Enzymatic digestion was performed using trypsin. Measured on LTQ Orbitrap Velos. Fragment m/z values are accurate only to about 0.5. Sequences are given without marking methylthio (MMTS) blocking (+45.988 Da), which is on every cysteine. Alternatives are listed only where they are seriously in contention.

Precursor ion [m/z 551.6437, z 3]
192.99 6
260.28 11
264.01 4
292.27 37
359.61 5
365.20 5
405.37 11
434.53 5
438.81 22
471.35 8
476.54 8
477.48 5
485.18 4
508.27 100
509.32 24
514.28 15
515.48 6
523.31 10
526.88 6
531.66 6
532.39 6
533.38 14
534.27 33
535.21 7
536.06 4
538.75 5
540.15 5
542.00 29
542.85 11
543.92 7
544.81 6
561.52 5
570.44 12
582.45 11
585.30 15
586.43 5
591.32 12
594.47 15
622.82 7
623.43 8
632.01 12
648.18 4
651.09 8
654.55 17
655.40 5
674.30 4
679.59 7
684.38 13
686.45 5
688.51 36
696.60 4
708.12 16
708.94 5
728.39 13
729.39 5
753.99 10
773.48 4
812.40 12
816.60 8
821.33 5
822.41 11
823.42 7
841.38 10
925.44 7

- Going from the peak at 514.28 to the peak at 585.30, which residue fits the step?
  The residue mass of alanine (A) is 71.04, which matches the gap of 71.02.

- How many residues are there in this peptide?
  A total of 14 residues.

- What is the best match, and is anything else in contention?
  RIEDAVQLHTVLMK (secure)

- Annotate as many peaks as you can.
  688.51 [b(12)^2], 585.30 [b(5)], 514.28 [b(4)], 684.38 [b(6)], 728.39 [y(6)], 632.01 [b(11)^2], 570.44 [y(10)^2], 591.32 [y(5)], 812.40 [b(7)], 582.45 [b(10)^2], 753.99 [b(13)^2], 841.38 [y(7)], 925.44 [b(8)], 515.48 [b(4) isotope], 729.39 [y(6) isotope], 586.43 [b(5) isotope], 485.18 [y(8)^2]